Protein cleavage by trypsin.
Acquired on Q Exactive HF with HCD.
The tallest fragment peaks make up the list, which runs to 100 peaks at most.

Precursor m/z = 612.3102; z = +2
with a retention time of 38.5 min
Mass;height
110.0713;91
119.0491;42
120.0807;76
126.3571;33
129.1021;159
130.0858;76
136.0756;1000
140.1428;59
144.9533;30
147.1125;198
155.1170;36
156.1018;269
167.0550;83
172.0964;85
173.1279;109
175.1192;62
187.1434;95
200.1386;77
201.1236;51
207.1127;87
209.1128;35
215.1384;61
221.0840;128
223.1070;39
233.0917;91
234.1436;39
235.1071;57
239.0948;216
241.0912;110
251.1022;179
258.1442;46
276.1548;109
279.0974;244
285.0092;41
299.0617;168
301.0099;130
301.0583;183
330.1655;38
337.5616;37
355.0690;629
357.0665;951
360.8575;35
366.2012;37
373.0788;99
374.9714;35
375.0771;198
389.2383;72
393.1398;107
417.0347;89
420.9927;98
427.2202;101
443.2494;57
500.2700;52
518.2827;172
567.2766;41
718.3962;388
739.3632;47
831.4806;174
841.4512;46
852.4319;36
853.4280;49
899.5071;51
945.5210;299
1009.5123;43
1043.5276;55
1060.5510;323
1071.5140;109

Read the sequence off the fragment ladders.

At charge 2+, a precursor m/z of 612.3102 gives a neutral mass of 1222.606 Da.

Start at 19.018 (water plus a proton) and follow the y series from the C-terminus:
y1 147.1125: +128.0947 = K
y2 276.1548: +129.0423 = E
y3 389.2383: +113.0835 = L/I
y4 518.2827: +129.0444 = E
y? 718.3962: +200.1135 = a mass that would fit L/I + S, or T + V
y? 831.4806: +113.0844 = L/I
y? 945.5210: +114.0404 = N
y? 1060.5510: +115.0300 = D
Intact peptide (MH+) less the final y ion: 163.06 = Y

Starting from a proton (1.007), the b series reads from the N-terminus:
b2 279.0974: +278.0901 = a mass that would fit D + Y, or F + M, or M + M(+15.99)
b3 393.1398: +114.0424 = N

The steps fix YDNL[gap 200.1135]ELEK, where a mass stands for residues that they leave open. Mass does not tell L from I, so L stands for either.

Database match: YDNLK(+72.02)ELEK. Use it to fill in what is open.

K(+72.02) accounts for the 200.1135 gap (calc. 200.116).
The whole peptide comes to 1222.608 Da, against 1222.606 measured.

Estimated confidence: highly likely
Fragment ions: 147.1125 y1, 276.1548 y2, 389.2383 y3, 518.2827 y4, 718.3962 y5, 831.4806 y6, 945.5210 y7, 1060.5510 y8, 279.0974 b2, 393.1398 b3, 129.1021 y1-H2O, 130.0858 y1-NH3, 258.1442 y2-H2O, 500.2700 y4-H2O, 1043.5276 y8-NH3, 251.1022 a2, 443.2494 internal-LK(+72.02)E, 136.0756 Y immonium